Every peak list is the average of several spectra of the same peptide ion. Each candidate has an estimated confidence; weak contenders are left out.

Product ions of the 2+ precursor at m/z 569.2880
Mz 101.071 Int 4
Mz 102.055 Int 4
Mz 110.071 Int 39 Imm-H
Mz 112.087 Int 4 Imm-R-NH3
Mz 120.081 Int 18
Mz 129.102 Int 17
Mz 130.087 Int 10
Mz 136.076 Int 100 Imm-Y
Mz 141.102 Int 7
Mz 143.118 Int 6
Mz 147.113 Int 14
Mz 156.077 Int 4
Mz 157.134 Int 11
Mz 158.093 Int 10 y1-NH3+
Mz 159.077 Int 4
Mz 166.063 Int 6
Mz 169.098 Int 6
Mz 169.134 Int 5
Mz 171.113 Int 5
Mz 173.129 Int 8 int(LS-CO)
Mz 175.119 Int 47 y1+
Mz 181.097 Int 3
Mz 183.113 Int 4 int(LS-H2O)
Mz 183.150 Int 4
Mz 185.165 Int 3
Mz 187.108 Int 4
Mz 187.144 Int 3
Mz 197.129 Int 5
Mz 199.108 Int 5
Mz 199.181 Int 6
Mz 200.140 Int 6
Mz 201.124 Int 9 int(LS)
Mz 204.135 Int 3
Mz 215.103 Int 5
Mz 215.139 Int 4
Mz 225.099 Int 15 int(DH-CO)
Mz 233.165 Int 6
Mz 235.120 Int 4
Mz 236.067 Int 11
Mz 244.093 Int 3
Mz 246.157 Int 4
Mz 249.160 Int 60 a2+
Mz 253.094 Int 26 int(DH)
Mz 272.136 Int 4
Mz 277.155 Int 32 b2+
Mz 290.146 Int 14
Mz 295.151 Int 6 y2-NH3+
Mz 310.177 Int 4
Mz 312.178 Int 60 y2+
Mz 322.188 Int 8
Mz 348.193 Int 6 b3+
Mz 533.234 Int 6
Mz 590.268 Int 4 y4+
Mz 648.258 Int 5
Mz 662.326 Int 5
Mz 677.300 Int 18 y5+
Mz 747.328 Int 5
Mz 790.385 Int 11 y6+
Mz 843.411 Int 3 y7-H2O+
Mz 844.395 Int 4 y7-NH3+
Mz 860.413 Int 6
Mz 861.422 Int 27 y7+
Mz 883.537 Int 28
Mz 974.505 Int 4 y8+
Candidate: YLALSYDHR
How sure: 0.99
Formula: C52H76N14O15 | Calculated monoisotopic mass: 1136.5615 Da | Bonds covered: 7 of 8 | Protein match: Dihydrolipoyllysine-residue succinyltransferase component of 2-oxoglutarate dehydrogenase complex (sucB, P0AFG6) | Residues the ladder does not order: Y6-D7

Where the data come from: The biological source of the sample is Escherichia coli. The spectra were recorded with HCD fragmentation.